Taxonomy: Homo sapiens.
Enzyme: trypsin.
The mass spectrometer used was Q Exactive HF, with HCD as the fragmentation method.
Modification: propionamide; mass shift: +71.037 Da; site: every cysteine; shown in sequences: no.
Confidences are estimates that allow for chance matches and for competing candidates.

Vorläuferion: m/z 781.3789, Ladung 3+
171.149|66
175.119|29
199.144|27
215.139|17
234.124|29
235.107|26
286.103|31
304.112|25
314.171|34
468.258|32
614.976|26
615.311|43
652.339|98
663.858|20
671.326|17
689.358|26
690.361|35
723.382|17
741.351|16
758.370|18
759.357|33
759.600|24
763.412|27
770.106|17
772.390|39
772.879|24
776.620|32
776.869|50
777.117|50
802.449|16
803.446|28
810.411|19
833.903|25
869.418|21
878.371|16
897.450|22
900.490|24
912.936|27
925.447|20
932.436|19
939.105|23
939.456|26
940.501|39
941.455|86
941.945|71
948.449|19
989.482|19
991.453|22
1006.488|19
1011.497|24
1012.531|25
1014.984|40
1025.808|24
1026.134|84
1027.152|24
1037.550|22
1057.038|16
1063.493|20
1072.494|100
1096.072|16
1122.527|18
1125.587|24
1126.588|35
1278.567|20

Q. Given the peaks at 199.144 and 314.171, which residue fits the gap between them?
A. Gap of 115.027 observed, consistent with residue mass 115.027 for aspartate (D).

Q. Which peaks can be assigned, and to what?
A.
- 171.149: a(2)
- 175.119: y(1)
- 199.144: b(2)
- 314.171: b(3)
- 833.903: y(14)++
- 869.418: y(15)++
- 900.490: y(8)
- 912.936: y(16)++
- 932.436: y(17)-H2O++
- 941.455: y(17)++
- 1014.984: y(18)++
- 1037.550: y(9)
- 1063.493: y(19)-H2O++
- 1072.494: y(19)++

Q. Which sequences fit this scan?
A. VVDFGSATFDHEHHSTIVSTR
Posterior probability: 99%

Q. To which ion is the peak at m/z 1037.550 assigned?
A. At m/z 1037.550: y(9), corresponding to the last 9 residues (HHSTIVSTR), charge 1+.

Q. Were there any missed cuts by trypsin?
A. None.